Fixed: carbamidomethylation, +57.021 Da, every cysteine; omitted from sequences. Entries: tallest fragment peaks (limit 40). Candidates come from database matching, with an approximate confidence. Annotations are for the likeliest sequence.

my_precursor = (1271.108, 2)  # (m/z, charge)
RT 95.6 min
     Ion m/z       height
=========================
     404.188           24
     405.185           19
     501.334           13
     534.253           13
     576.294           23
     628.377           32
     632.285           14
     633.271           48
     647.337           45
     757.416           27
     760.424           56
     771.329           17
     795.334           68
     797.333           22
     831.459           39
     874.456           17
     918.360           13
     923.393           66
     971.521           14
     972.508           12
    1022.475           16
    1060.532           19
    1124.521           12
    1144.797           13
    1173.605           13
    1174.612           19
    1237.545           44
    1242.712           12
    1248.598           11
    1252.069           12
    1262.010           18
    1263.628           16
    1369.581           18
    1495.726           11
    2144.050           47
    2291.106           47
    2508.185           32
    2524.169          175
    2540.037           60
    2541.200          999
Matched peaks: 404.188: y3, 632.285: y5, 795.334: y6, 923.393: y7, 1022.475: y8, 1237.545: y10, 576.294: b5, 647.337: b6, 760.424: b7, 831.459: b8, 1060.532: b10, 1173.605: b11, 2541.200: parent, 1174.612: b11+i
Peptide matches: {"AYILDALADNIMNTVQYNNDNR": "near certain"}
Modified residues: none; Calculated monoisotopic mass: 2540.1966 Da; Matched intensity: 66%; Cleavages seen: 12 of 21; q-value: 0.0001; Precursor neutral mass: 2540.201 Da; Stretches of unproven order: A1-D5, D9-N10, N13-T14, D20-R22

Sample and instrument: Peptides were produced with trypsin as the protease. Which instrument? timsTOF Pro.